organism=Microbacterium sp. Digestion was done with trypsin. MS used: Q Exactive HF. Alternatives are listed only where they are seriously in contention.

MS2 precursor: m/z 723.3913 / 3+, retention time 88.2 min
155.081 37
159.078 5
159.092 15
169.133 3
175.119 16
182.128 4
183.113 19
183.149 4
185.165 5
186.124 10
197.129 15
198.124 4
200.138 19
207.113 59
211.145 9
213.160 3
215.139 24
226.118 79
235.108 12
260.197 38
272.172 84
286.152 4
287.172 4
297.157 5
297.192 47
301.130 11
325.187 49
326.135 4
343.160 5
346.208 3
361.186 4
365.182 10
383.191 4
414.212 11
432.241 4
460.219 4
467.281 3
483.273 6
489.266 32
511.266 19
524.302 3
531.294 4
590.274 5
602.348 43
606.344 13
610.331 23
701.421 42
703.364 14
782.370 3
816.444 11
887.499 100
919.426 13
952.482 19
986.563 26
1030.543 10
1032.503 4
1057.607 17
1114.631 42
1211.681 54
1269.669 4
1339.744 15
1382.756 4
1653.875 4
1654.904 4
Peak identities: 200.138 (a_2), 326.135 (b_3-NH3), 343.160 (b_3), 346.208 (y_4), 511.266 (b_10-H2O(2+)), 590.274 (y_6), 703.364 (y_7), 816.444 (y_8), 1030.543 (y_10), 1339.744 (y_13)
Plausible peptides: {"QVDAETGKPLVDVILDQ(+0.98)AGAK": "doubtful, 25%"}